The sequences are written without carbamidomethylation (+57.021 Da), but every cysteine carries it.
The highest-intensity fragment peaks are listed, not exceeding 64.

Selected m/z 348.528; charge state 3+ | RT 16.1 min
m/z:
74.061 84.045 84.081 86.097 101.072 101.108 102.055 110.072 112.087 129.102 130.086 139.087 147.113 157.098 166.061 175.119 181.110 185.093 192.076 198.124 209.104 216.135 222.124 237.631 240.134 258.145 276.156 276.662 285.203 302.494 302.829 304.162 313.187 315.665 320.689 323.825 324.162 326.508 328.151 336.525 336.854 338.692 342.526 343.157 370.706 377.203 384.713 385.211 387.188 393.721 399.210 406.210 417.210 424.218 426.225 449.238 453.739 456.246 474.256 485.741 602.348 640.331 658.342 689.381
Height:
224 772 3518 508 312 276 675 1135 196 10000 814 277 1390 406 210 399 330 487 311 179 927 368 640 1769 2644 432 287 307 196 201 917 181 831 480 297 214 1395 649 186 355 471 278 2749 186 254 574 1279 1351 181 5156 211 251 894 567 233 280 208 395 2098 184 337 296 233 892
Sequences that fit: {"EKPSKPTEK": "90%"}
Bonds covered: 7 of 8 | Source protein: Calpastatin (CAST, P20810) | Residues whose order the peaks leave open: E1-K2
Peak identities: 74.061 y1++, 84.045 E-H2O immonium, 84.081 K-NH3 immonium, 101.108 K immonium, 102.055 a1, 129.102 y1-H2O, 130.086 y1-NH3, 147.113 y1, 157.098 internal PS-CO, 185.093 internal PS, 198.124 internal SK-H2O, 216.135 internal SK, 237.631 y4++, 240.134 b2-H2O, 258.145 b2, 276.156 y2, 276.662 b5-H2O++, 313.187 internal KPS, 328.151 internal PTE, 342.526 precursor-H2O+++, 377.203 y3, 384.713 b7++, 385.211 y7-NH3++, 393.721 y7++, 424.218 b4-H2O, 449.238 b8++, 456.246 y4-H2O, 474.256 y4, 602.348 y5, 640.331 internal PSKPTE, 689.381 y6

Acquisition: Sampled organism(s): Homo sapiens. Sample details: material: glioblastoma cell line cells. Method used for fragmentation: HCD.